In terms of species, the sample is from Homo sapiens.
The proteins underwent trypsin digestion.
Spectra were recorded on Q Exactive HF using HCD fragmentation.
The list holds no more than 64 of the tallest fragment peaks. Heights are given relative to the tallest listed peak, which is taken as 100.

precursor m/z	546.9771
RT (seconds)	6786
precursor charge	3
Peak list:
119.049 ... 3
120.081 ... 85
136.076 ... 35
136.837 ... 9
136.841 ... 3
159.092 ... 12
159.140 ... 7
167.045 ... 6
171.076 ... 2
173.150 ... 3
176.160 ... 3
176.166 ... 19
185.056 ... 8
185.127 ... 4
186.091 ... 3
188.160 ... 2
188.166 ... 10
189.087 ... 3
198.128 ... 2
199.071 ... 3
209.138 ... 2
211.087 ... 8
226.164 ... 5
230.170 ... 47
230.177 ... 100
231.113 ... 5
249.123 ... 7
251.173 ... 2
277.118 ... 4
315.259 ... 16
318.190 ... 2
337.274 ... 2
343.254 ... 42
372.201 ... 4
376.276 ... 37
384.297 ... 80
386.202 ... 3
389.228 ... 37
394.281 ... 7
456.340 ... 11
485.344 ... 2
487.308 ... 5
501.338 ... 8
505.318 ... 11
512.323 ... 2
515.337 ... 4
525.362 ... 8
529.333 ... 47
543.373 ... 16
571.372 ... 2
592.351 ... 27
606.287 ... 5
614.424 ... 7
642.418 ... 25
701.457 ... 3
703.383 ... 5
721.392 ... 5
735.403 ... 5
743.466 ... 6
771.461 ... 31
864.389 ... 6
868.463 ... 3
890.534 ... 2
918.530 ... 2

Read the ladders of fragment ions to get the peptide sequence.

The precursor has m/z 546.9771 and charge 3+, which gives a neutral mass of 1637.909 Da.

Stepping through the y ions from the C-terminus, beginning from water plus a proton (19.018):
y1 376.276: +357.258 = K(+229.16)
y2 505.318: +129.042 = E
y3 592.351: +87.033 = S
y4 721.392: +129.041 = E
y5 868.463: +147.071 = F
Interval from the last y ion to the full peptide (MH+): 770.45 = residues not identified by this step

From the N-terminus, the b series, with one proton (1.007) as its origin:
b1 343.254: +342.247 = L/I with the terminal +229.16
b2 529.333: +186.079 = W
b3 642.418: +113.085 = L/I
b4 771.461: +129.043 = E
b5 918.530: +147.069 = F

The match is [TMT6plex]-LWIEFESEK[TMT6plex] (calculated mass 1637.907 Da). These steps cannot tell L from I.

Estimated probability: 99%
Fragment assignments: 120.081 imm. F, 159.092 imm. W, 230.170 tag ion, 249.123 EF-CO internal, 277.118 EF internal, 315.259 a(1), 343.254 b(1), 376.276 y(1), 487.308 y(2)-H2O, 501.338 a(2), 505.318 y(2), 529.333 b(2), 592.351 y(3), 614.424 a(3), 642.418 b(3), 703.383 y(4)-H2O, 721.392 y(4), 743.466 a(4), 771.461 b(4), 868.463 y(5), 890.534 a(5), 918.530 b(5)